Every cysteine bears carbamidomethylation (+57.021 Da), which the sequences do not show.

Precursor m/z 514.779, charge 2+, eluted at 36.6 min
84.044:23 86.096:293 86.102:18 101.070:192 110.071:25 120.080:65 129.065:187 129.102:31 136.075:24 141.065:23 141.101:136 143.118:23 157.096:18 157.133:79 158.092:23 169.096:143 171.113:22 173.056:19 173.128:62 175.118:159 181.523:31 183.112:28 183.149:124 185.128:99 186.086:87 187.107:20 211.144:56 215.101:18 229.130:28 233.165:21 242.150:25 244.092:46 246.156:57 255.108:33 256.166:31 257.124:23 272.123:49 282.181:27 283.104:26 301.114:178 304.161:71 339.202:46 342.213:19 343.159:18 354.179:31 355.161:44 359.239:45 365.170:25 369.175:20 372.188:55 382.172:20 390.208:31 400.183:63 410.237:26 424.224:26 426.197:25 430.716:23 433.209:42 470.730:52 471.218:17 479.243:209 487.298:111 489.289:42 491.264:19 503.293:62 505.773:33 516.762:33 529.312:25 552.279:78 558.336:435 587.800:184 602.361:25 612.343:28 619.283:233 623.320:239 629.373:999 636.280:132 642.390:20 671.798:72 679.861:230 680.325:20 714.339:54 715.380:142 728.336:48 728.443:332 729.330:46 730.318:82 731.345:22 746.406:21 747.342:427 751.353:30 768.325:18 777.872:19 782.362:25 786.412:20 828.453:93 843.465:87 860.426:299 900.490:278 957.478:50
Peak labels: 175.118 y1, 246.156 y2, 359.239 y3, 487.298 y4, 558.336 y5, 629.373 y6, 728.443 y7, 843.465 y8, 900.490 y9, 129.065 b2, 186.086 b3, 301.114 b4, 400.183 b5, 471.218 b6, 229.130 y2-NH3, 342.213 y3-NH3, 612.343 y6-NH3, 283.104 b4-H2O, 382.172 b5-H2O, 101.070 a2, 158.092 a3, 372.188 a5, 505.773 p-H2O++, 143.118 internal VA-CO, 157.133 internal LA-CO, 171.113 internal VA, 173.056 internal GD, 185.128 internal LA, 187.107 internal DV-CO, 215.101 internal DV, 242.150 internal QL, 244.092 internal AGD, 272.123 internal GDV, 343.159 internal AGDV, 84.044 immonium Q-NH3, 86.096 immonium L/I
Putative peptide: GAGDVAAQLAR (secure)
Modified residues: none
Molecular formula: C42H73N15O15
Monoisotopic mass: 1027.5411 Da
Intensity explained: 49%
Cleavages seen: 9 of 10
Source protein: PH domain-containing protein (TGME49_202120, S8GEJ5)
Residues: 450-460
Residues the ladder does not order: G1-A2

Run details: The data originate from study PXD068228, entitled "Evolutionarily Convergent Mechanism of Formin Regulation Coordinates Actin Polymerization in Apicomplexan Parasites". The origin of the sample is Toxoplasma gondii ME49. Sample conditions: strain: ME49; extract: in-gel tryptic digest. Proteolysis: trypsin. Instrument | Orbitrap Eclipse.